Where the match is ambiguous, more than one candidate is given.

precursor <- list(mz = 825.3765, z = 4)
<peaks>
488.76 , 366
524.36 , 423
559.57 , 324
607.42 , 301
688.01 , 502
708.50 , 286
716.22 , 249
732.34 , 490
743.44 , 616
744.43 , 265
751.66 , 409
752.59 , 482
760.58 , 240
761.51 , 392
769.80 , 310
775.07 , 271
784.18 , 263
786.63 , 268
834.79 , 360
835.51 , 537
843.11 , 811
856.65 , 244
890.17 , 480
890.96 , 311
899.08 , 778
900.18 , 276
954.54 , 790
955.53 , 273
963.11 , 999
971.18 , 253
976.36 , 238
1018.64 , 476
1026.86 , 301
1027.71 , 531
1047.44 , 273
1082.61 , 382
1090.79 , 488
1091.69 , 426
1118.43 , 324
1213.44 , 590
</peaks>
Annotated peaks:
b9++: 488.76
b10++: 524.36
b13++: 688.01
y13++: 708.50
b7: 732.34
y6: 743.44
y6 isotope: 744.43
y21+++ or b14++: 751.66
y22+++: 775.07
y15++: 786.63
y16++: 834.79
y24+++: 856.65
y17++: 899.08
y18++: 963.11
b9: 976.36
y19++: 1026.86
b10: 1047.44
b11: 1118.43
y11: 1213.44
Candidate: M[+15.9949]FAHGGDPM[+15.9949]AAQQQQPGVMAPTSGQPHQFSK
Estimated confidence: 90%
Formula: C140H212N42O45S3
Theoretical neutral mass: 3297.4754 Da
Error: +0.5 ppm
Explained intensity: 48%
Bonds covered: 12 of 30
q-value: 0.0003
Precursor neutral mass: 3297.477 Da
Residues whose order the peaks leave open: M1-D7, P8-M9, G17-V18, M19-A20, P21-Q25, P26-K31

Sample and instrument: The sample comes from Trypanosoma cruzi Dm28c. The sample: strain: Dm28c; treatment: pull-down bait TcSub2. Cleaved with trypsin. Measured on LTQ Orbitrap XL ETD. MS2 resolution: low (0.5 m/z tolerance).